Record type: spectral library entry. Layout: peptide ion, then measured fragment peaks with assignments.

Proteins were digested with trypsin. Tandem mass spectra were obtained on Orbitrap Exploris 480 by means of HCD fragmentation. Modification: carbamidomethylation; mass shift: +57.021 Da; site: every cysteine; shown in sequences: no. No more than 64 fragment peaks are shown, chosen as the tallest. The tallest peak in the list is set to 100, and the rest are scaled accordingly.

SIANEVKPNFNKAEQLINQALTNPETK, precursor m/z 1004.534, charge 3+
111.615;14
111.652;18
111.689;18
112.050;18
129.102;26 y1-H2O
173.127;50 a2
201.123;31 b2
230.112;78
248.159;36 y2
272.161;15 b3
474.253;100 y4
497.239;16 b5-H2O
515.245;35 b5
588.299;24 y5
597.287;18 b6-NH3
614.317;25 b6
689.345;45 y6
707.372;22 b13²⁺
771.900;20 b14²⁺
792.404;16
802.428;45 y7
827.935;16
835.931;22 b15²⁺
836.423;28
873.469;41 y8
878.970;21
892.465;30 b16²⁺
892.969;39 b16²⁺ M+1
938.158;31
949.007;24 b17²⁺
949.513;40 b17²⁺ M+1
949.996;18
993.532;14
998.848;23 p-NH3³⁺
999.190;76 p-NH3³⁺ M+1
999.872;22
1001.524;40 y9
1014.552;18
1042.544;17
1070.045;18 b19²⁺
1106.078;19
1115.557;92 y10
1135.587;54 y20²⁺
1136.080;86 y20²⁺ M+1
1136.604;36
1162.637;29
1191.620;17
1199.621;33 y21²⁺
1200.120;53 y21²⁺ M+1
1200.655;19
1213.644;29
1228.640;64 y11
1249.164;20 y22²⁺
1249.688;24
1250.174;20
1269.663;32 b23²⁺
1303.711;27
1341.740;18 y12
1342.739;21 y12 M+1
1382.738;15 b25²⁺
1383.215;22
1406.250;21 y25²⁺
1466.766;18
1469.803;15 y13
Match confidence: near certain, 99%